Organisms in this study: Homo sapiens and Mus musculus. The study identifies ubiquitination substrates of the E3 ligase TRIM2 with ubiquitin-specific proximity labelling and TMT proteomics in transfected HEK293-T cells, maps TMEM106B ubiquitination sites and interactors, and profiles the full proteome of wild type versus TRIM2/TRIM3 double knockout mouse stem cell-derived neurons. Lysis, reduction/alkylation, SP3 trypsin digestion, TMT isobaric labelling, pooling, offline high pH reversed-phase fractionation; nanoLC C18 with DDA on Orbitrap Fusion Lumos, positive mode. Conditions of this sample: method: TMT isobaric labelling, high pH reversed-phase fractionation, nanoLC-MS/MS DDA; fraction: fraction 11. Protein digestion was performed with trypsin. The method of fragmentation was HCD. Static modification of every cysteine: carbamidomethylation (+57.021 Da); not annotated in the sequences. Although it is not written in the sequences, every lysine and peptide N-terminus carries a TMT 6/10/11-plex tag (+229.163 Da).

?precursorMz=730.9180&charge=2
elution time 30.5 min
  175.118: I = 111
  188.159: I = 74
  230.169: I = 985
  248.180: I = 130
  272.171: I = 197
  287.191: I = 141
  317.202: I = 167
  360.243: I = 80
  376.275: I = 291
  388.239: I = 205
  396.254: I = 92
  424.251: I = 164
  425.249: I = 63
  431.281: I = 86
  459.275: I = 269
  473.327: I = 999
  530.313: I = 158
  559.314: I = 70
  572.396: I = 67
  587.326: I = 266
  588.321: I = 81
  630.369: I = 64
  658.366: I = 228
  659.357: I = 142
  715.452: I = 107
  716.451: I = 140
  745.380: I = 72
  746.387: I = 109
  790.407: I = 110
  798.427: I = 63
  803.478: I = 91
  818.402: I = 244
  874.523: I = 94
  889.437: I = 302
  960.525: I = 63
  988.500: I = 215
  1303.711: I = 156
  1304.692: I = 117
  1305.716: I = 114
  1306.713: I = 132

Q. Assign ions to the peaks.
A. 376.275 [y1], 473.327 [y2], 572.396 [y3], 317.202 [b1], 388.239 [b2], 459.275 [b3], 530.313 [b4], 658.366 [b6], 818.402 [b7], 889.437 [b8], 988.500 [b9], 360.243 [a2], 431.281 [a3], 790.407 [a7], 230.169 [cleaved tag]

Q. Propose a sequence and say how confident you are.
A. SAAAGACAVPK (0.99)

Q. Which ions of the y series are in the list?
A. y1, y2 and y3.

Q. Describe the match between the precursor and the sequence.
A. The mass error is -0.6 ppm, as the calculated m/z is 730.9184.

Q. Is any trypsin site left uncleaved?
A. None present.